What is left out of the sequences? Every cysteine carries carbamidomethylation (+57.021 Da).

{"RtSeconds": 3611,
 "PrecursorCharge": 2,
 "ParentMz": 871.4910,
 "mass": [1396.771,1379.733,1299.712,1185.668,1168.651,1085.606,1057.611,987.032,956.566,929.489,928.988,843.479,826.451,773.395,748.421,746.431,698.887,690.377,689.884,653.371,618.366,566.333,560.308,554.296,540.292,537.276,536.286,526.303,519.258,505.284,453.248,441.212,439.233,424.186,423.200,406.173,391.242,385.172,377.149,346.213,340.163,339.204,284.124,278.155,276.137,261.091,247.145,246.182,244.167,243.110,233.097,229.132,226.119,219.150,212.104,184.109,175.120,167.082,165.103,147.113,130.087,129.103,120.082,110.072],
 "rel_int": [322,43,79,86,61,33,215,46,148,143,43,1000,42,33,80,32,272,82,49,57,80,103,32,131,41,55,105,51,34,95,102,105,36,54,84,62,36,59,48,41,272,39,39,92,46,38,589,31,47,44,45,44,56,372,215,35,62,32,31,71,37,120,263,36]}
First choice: FVVPNQTLPQLNIMK, almost certain, 99%
Formula: C80H132N20O21S; Precursor error: +4.5 ppm; Matched intensity: 80%; Bond coverage: 13 of 14; Organism: Homo sapiens; Order not fixed by the main ion series: F1-V2
Fragment annotation:
Imm-F 120.082
y1-H2O+ 129.103
y1-NH3+ 130.087
y1+ 147.113
internal PN-CO 184.109
internal PN 212.104
a2+ 219.150
internal PQ 226.119
b2-H2O+ 229.132
internal NQ 243.110
b2+ 247.145
y2+ 278.155
internal LPQ 339.204
internal PNQ 340.163
b3+ 346.213
y3+ 391.242
internal VPNQ 439.233
internal PNQT 441.212
internal PQLN 453.248
y4+ 505.284
internal PNQTL 554.296
internal PQLNI 566.333
y5+ 618.366
y12-H2O++ 689.884
y12-NH3++ 690.377
y12++ 698.887
y6+ 746.431
y13++ 748.421
y7-NH3+ 826.451
y7+ 843.479
y8+ 956.566
y9+ 1057.611
y10-NH3+ 1168.651
y10+ 1185.668
y11+ 1299.712
y12-NH3+ 1379.733
y12+ 1396.771

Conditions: Species: Homo sapiens. Tandem mass spectra were obtained by HCD.